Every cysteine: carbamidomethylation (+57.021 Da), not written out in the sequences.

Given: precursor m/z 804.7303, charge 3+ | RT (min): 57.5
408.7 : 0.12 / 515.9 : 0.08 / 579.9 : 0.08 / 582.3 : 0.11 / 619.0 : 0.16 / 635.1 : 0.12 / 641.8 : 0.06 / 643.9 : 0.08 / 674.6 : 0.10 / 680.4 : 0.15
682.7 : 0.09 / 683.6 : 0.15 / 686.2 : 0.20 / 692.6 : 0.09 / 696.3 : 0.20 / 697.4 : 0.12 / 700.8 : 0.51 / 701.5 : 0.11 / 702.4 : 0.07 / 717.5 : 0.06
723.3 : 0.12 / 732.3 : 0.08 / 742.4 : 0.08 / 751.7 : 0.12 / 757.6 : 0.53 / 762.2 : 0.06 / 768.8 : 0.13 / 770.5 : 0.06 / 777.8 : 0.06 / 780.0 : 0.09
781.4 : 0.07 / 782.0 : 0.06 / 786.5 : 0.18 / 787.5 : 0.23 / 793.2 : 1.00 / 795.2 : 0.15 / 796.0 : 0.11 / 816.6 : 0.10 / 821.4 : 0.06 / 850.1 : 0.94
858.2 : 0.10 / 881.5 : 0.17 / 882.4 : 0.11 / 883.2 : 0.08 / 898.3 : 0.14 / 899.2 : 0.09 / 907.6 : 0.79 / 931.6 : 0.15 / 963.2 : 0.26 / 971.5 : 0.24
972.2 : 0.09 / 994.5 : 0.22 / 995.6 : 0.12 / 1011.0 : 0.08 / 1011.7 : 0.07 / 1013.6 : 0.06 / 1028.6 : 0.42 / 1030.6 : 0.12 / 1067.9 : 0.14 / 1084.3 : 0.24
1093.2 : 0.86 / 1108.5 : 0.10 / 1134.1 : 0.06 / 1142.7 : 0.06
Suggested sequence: QVENQDGQINQQVDNAKENIK [confident, 99%]
Chemical formula: C98H162N32O39
Error: +0.6 ppm
Bond coverage: 14 of 20
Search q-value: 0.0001
Precursor neutral mass: 2411.169 Da
Explained peaks: {"515.9": "y9²⁺", "579.9": "y10²⁺", "582.3": "b5-NH3", "619.0": "b11-H2O²⁺", "643.9": "y11²⁺", "696.3": "b6-H2O", "700.8": "y12²⁺", "757.6": "y13²⁺", "762.2": "y20³⁺", "816.6": "y7", "821.4": "y14²⁺", "850.1": "y15²⁺", "907.6": "y16²⁺", "931.6": "y8", "971.5": "y17²⁺", "994.5": "b9-H2O", "995.6": "b9-H2O M+1", "1013.6": "y9-NH3", "1028.6": "y18²⁺", "1030.6": "y9", "1093.2": "y19²⁺", "1142.7": "y20²⁺"}

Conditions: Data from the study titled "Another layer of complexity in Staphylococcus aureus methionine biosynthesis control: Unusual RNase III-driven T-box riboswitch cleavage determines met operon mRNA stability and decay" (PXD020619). Material from Staphylococcus aureus subsp. aureus str. Newman was analysed. Proteolysis was carried out with trypsin. The fragments were produced by CID. Low-resolution MS/MS; allow 0.5 m/z on fragment masses.